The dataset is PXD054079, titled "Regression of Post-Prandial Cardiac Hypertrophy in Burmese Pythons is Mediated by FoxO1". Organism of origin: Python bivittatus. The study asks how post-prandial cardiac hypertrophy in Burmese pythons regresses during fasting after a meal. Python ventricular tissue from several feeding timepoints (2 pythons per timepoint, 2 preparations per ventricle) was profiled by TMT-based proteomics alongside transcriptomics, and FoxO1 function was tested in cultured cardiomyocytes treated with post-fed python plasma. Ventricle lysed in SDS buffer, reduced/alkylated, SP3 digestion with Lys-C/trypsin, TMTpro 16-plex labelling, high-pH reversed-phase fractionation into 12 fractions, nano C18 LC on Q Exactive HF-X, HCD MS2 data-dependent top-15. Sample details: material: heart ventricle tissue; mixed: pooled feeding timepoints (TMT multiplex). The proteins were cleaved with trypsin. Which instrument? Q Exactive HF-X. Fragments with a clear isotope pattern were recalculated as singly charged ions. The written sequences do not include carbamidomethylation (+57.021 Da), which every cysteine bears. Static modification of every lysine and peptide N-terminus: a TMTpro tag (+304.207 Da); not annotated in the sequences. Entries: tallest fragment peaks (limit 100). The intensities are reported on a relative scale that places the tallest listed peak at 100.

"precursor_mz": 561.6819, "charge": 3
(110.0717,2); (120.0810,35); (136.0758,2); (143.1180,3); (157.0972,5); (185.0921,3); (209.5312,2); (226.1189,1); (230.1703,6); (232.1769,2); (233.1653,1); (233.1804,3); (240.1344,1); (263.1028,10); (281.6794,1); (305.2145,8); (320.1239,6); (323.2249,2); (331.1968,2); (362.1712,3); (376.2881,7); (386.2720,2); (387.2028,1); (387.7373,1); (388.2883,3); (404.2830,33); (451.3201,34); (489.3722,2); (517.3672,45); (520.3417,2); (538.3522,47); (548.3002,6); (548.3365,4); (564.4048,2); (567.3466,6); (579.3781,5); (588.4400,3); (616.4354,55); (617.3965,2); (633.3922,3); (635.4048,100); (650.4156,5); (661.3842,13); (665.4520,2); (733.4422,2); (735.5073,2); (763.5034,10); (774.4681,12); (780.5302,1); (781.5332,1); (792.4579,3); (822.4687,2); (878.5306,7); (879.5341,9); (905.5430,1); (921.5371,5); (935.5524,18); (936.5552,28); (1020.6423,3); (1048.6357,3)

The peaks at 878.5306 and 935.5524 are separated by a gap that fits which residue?
The separation is 57.0218, consistent with glycine (G) at residue mass 57.0215.

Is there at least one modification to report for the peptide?
None.

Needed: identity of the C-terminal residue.
K = lysine.

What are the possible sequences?
  VIVFDGIPSK, 99%

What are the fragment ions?
  120.0810 immonium F
  157.0972 internal-PS-CO
  185.0921 internal-PS
  263.1028 internal-FD
  305.2145 tag ion
  320.1239 internal-FDG
  362.1712 internal-VFD
  376.2881 a1
  404.2830 b1
  451.3201 y1
  489.3722 a2
  517.3672 b2
  520.3417 y2-H2O
  538.3522 y2
  588.4400 a3
  616.4354 b3
  617.3965 y3-H2O
  635.4048 y3
  735.5073 a4
  763.5034 b4
  878.5306 b5
  935.5524 b6
  1020.6423 a7
  1048.6357 b7

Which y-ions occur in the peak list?
y1, y2 and y3.

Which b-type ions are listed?
b1, b2, b3, b4, b5, b6 and b7.

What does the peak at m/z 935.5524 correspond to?
m/z 935.5524 is b6: the first 6 residues (VIVFDG), charge 1+.